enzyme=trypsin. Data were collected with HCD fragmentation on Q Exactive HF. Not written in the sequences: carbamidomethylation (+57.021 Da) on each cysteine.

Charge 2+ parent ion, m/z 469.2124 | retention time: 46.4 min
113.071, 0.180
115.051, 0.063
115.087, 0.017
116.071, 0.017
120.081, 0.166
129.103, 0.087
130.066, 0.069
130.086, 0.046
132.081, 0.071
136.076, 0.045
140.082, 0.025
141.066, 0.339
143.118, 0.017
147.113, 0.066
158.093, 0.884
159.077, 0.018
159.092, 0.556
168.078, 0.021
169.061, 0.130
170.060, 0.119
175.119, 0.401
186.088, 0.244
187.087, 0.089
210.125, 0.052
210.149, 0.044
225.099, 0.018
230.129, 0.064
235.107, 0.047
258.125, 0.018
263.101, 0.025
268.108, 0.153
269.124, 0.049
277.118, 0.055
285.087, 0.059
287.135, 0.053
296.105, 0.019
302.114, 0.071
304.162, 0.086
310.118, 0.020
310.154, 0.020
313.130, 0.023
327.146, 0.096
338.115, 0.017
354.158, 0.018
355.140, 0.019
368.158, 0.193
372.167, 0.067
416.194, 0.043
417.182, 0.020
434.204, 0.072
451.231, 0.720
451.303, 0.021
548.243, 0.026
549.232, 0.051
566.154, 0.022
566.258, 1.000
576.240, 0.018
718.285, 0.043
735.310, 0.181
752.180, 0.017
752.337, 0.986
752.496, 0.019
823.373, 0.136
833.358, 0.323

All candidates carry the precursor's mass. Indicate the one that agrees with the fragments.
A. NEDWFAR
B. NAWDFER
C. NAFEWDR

Best fit: B

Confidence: 0.99
Assignments: 175.119 y1 | 304.162 y2 | 451.231 y3 | 566.258 y4 | 752.337 y5 | 823.373 y6 | 186.088 b2 | 372.167 b3 | 287.135 y2-NH3 | 434.204 y3-NH3 | 548.243 y4-H2O | 549.232 y4-NH3 | 735.310 y5-NH3 | 368.158 y5-NH3^2 | 168.078 b2-H2O | 169.061 b2-NH3 | 354.158 b3-H2O | 355.140 b3-NH3 | 158.093 a2 | 230.129 AW-CO internal | 235.107 DF-CO internal | 258.125 AW internal | 263.101 DF internal | 277.118 FE internal | 302.114 WD internal | 120.081 F immonium | 159.092 W immonium